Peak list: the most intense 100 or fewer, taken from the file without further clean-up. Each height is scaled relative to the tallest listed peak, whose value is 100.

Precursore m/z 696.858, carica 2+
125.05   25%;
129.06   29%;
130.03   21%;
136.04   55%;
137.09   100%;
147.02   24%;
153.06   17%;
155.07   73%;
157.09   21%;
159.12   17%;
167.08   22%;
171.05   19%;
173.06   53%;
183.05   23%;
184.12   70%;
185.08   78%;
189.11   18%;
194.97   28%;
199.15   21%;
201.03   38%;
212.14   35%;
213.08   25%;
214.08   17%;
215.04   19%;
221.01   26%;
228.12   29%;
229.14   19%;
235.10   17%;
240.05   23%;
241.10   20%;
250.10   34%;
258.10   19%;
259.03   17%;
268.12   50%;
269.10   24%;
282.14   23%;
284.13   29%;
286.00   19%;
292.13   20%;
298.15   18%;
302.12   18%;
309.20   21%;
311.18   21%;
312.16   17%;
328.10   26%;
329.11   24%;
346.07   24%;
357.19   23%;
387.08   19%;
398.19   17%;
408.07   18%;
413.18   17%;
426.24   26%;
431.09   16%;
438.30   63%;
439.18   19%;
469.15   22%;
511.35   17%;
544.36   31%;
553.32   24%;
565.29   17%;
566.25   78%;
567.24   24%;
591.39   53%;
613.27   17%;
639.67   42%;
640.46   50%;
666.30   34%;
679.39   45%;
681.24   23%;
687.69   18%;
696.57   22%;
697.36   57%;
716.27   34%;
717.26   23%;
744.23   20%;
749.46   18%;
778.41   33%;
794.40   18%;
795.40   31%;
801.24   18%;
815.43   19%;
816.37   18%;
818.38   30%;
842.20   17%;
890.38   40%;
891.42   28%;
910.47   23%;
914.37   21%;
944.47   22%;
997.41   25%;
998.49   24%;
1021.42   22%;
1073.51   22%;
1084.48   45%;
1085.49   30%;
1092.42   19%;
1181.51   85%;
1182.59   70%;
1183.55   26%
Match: NPPSSDELDGIIK[Label:13C(6)15N(2)] (confident, 99%)
Modifications: a heavy SILAC label on K13; Calculated mass: 1391.7024 Da; Explained intensity: 33%; Bond coverage: 10 of 12; Order taken from the database: N1-P2, G10-I11
Ion assignments: 137.09 (y1-H2O); 155.07 (y1); 184.12 (a2); 194.97 (b2-NH3); 212.14 (b2); 250.10 (y2-H2O); 268.12 (y2); 292.13 (b3-NH3); 309.20 (b3); 398.19 (y7^2); 438.30 (y4); 439.18 (y4+i); 553.32 (y5); 591.39 (y11^2); 666.30 (y6); 687.69 (precursor-H2O^2); 795.40 (y7); 910.47 (y8); 997.41 (y9); 1084.48 (y10); 1085.49 (y10+i); 1181.51 (y11); 1182.59 (y11+i)

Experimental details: The analysed material came from Homo sapiens. The data come from Orbitrap Fusion. The fragment scans are low resolution (about ±0.5 m/z).